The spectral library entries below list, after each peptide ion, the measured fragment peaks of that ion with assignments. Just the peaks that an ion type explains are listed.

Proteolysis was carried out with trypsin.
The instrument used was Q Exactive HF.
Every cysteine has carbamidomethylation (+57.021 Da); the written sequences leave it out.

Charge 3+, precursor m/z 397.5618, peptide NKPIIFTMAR
84.081 <148> K-NH3 immonium, 86.097 <941> L/I immonium, 104.053 <69> M immonium, 120.081 <999> F immonium, 158.092 <47> y_1-NH3,
175.119 <238> y_1, 183.149 <165> internal PI-CO, 199.181 <77> internal II-CO, 205.100 <74> internal TM-CO, 211.144 <164> internal PI,
221.129 <68> internal FT-CO, 226.119 <99> b_2-NH3, 227.176 <25> internal II, 229.130 <104> y_2-NH3, 233.095 <46> internal TM,
243.145 <129> b_2, 246.156 <135> y_2, 249.123 <48> internal FT, 324.228 <91> internal PII, 339.239 <40> internal KPI,
360.170 <37> y_3-NH3, 377.196 <276> y_3, 425.286 <26> a_4, 436.255 <139> b_4-NH3, 453.282 <322> b_4,
478.244 <534> y_4, 549.340 <70> b_5-NH3, 566.371 <72> b_5, 607.302 <131> y_5-H2O, 625.312 <390> y_5,
720.387 <77> y_6-H2O
Chance of being right: 99%

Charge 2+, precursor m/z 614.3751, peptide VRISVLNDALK
86.097 <999> L/I immonium, 87.056 <54> N immonium, 129.102 <278> y_1-H2O, 130.086 <173> y_1-NH3, 147.113 <350> y_1,
239.151 <52> b_2-NH3, 260.197 <121> y_2, 331.236 <114> y_3, 449.262 <120> b_8 2+, 555.364 <68> b_5,
605.370 <50> precursor-H2O 2+, 668.447 <79> b_6, 897.520 <290> b_8, 968.549 <266> b_9, 972.573 <46> y_9,
1053.645 <98> a_10, 1081.642 <151> b_10
Chance of being right: 99%